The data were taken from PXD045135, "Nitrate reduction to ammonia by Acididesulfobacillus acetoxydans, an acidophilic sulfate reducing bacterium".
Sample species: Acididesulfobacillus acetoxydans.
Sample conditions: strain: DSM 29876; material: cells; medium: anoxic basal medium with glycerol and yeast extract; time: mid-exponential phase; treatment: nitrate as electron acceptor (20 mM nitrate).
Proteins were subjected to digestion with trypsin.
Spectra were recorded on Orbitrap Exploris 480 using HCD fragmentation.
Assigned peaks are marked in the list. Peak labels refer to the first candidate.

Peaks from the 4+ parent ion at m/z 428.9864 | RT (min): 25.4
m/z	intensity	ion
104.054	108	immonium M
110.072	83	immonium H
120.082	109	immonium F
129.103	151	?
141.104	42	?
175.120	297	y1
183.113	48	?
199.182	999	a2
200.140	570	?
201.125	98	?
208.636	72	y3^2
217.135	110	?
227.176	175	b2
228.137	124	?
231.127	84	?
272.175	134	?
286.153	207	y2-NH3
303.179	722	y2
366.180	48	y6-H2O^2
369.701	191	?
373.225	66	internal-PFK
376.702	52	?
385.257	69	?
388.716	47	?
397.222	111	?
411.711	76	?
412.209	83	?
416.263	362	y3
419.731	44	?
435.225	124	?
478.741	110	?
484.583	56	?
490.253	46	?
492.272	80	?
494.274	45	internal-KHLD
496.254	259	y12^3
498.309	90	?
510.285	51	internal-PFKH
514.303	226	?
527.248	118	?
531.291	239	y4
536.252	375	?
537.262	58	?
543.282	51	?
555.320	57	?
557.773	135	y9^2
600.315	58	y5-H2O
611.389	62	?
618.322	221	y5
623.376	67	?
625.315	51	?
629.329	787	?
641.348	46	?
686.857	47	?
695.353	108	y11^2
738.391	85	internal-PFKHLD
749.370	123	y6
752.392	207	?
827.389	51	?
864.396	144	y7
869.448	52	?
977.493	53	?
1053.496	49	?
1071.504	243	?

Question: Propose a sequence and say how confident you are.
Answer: IIPFKHLDMSDLQR (prob. 99%)

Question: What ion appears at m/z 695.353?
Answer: m/z: 695.353 | Ion: y11^2 | Description: the last 11 residues (FKHLDMSDLQR), charge 2+

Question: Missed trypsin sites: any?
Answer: Yes, 1: after K5.

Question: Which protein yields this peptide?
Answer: 8-amino-7-oxononanoate synthase (DEACI_1361, A0A8S0W2I6), residues 150 to 163.

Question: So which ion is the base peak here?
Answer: m/z 199.182 = a2; the first 2 residues (II), charge 1+, minus CO.